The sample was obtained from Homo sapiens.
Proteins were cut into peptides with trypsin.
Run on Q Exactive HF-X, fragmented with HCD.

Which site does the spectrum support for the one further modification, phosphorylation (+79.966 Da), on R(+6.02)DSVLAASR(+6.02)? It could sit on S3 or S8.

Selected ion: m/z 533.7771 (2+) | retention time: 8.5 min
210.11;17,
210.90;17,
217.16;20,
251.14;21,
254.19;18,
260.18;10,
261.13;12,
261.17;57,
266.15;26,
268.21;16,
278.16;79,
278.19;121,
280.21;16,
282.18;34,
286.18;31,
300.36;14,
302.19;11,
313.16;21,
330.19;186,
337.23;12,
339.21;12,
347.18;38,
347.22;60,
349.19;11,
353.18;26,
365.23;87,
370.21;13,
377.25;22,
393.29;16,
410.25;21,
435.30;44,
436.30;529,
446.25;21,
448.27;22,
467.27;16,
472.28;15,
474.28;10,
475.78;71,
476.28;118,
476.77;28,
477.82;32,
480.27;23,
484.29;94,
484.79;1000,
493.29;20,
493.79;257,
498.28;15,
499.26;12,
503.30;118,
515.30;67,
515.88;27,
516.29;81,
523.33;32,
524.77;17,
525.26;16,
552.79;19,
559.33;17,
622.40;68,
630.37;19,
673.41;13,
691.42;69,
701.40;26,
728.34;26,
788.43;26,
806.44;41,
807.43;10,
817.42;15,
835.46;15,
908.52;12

When tested against y5 at 523.33, y6 at 622.40 and b6 at 728.34, the placement at S3 holds and the placement at S8 does not. S3 is the site: R(+6.02)DS(+79.97)VLAASR(+6.02).

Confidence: 0.99
Interpreted peaks: y2-NH3 (251.14); b2 (278.16); y3 (339.21); b3-H3PO4 (347.18); y4 (410.25); b4-H3PO4 (446.25); parent-H3PO4(2+) (484.79); y5 (523.33); parent-H2O(2+) (524.77); parent-NH3(2+) (525.26); b5-H3PO4 (559.33); y6 (622.40); b6-H3PO4 (630.37); y7-H3PO4 (691.42); b7-H3PO4 (701.40); b6 (728.34); b8-H3PO4 (788.43); y8-H3PO4 (806.44)